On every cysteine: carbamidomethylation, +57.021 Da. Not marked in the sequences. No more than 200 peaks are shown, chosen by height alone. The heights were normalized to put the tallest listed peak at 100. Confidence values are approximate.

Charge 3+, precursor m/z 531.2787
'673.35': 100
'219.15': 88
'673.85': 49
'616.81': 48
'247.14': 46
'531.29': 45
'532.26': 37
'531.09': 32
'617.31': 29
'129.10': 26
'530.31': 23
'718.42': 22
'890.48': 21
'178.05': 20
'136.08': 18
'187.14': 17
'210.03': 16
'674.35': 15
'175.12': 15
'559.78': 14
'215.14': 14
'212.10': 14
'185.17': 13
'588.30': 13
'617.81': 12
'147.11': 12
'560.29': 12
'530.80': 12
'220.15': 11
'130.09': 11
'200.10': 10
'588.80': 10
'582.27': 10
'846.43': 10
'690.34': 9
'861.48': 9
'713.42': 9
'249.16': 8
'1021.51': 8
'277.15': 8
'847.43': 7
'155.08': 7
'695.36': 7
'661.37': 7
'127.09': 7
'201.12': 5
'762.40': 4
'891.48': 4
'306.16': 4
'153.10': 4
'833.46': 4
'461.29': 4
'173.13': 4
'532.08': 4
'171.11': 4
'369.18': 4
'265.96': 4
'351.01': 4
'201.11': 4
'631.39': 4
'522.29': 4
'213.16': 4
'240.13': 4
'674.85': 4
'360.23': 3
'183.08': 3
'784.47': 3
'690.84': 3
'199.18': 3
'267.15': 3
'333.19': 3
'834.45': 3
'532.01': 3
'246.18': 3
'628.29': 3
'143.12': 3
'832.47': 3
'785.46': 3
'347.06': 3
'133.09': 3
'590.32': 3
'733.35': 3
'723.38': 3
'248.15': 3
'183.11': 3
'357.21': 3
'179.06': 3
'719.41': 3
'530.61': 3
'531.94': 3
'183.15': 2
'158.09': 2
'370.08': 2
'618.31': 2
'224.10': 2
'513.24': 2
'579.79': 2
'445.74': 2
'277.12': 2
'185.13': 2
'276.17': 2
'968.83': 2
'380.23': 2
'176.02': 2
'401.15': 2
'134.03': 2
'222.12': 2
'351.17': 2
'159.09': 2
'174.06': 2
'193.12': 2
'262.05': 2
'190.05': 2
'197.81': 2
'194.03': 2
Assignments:
147.11: y1
461.29: y4
631.39: y6
718.42: y7
833.46: y8
890.48: y9
445.74: y9++
1021.51: y10
559.78: y11++
588.30: y12++
616.81: y13++
673.35: y14++
247.14: b2
360.23: b3
723.38: b15++
129.10: y1-H2O
130.09: y1-NH3
579.79: y12-NH3++
219.15: a2
127.09: internal GP-CO
143.12: internal IG-CO
155.08: internal GP
171.11: internal IG
185.17: internal VI-CO
187.14: internal LT-CO
212.10: internal GGP
213.16: internal VI
215.14: internal LT
401.15: internal PMGD
220.15: a2 iso1
248.15: b2 iso1
560.29: y11++ iso1
588.80: y12++ iso1
617.31: y13++ iso1
617.81: y13++ iso2
618.31: y13++ iso3
673.85: y14++ iso1
674.35: y14++ iso2
674.85: y14++ iso3
891.48: y9 iso1
Peptide: FVIGGPMGDSGLTGRK
How sure: almost certain
Modifications: none; Molecular formula: C69H114N20O21S; Error: -2.8 ppm; Backbone bonds with an ion: 11 of 15; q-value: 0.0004; Protein match: S-adenosylmethionine synthase (metK, Q54F07); Location: 237-252; Precursor neutral mass: 1590.814 Da; Residues the ladder does not order: F1-V2, G11-L12, T13-R15

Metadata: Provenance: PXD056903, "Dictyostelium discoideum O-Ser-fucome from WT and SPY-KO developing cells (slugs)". Organism of origin: Dictyostelium discoideum. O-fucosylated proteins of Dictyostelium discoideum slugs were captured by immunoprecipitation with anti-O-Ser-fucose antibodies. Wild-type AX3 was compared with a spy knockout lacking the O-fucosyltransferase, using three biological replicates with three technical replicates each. Sample conditions: strain: AX3; genotype: wild type; treatment: immunoprecipitation with anti-O-Ser-fucose antibody; extract: anti-FOS immunoprecipitate. Digestion: trypsin. Data were collected with HCD fragmentation on Q Exactive Plus.